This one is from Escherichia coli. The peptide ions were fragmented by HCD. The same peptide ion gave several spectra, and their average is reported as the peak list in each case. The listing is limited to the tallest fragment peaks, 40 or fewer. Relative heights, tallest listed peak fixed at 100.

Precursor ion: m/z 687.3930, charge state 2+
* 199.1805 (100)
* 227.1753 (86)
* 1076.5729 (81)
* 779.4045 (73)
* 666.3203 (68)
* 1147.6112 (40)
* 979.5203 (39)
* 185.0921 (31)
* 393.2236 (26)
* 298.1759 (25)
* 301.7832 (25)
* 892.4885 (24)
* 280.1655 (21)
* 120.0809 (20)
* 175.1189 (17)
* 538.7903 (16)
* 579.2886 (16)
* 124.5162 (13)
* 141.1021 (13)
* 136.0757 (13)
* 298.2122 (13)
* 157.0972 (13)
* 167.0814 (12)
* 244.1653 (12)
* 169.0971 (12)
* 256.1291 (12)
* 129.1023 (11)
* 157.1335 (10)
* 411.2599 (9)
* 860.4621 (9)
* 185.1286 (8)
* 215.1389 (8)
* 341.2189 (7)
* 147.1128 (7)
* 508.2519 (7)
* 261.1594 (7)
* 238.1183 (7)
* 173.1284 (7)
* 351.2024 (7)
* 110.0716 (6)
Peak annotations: 175.12: y1+, 393.22: y3+, 508.25: y4+, 579.29: y5+, 666.32: y6+, 779.40: y7+, 892.49: y8+, 979.52: y9+, 1076.57: y10+, 538.79: y10++, 1147.61: y11+, 227.18: b2+, 298.21: b3+, 199.18: a2+, 141.10: int AP-CO, 157.10: int PS-CO, 157.13: int IA-CO, 167.08: int PS-H2O, 169.10: int AP, 185.09: int PS, 185.13: int IA, 238.12: int APS-H2O, 256.13: int APS, 280.17: int PSI-H2O, 298.18: int PSI, 411.26: int PSIL, 120.08: immonium F
Possible sequences: {"LIAPSILSADFAR": 0.99}
Modifications: none; Calculated monoisotopic mass: 1372.7715 Da; Intensity explained: 86%; Species: Escherichia coli